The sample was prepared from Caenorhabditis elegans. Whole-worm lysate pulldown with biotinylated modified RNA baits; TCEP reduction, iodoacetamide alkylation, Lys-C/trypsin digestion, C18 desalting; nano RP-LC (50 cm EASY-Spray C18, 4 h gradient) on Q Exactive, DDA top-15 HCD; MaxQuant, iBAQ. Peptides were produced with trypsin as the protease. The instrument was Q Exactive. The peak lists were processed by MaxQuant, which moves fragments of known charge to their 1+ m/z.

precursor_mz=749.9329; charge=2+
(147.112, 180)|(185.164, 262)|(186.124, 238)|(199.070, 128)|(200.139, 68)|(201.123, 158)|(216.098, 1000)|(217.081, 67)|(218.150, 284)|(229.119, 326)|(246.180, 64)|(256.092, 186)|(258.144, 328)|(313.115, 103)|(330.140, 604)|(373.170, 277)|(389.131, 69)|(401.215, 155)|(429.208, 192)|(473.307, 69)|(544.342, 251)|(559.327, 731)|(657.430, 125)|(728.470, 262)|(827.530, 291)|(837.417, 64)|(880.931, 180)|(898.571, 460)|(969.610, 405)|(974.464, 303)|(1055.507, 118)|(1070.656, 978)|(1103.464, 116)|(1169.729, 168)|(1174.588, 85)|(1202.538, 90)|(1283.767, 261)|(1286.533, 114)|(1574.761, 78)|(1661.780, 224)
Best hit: SQNVTAAVAIANIVK [99%]
Calculated monoisotopic mass: 1497.8515 Da; Share of listed intensity explained: 58%; Bond coverage: 12 of 14; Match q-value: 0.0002; Protein's organism: Caenorhabditis elegans; Neutral mass: 1497.851 Da
Annotated peaks:
y1: 147.112
y2: 246.180
y4: 473.307
y5: 544.342
y6: 657.430
y7: 728.470
y8: 827.530
y9: 898.571
y10: 969.610
y11: 1070.656
y12: 1169.729
y13: 1283.767
b2: 216.098
b3: 330.140
b4: 429.208
b2-17: 199.070
b3-17: 313.115
a4: 401.215
VT internal: 201.123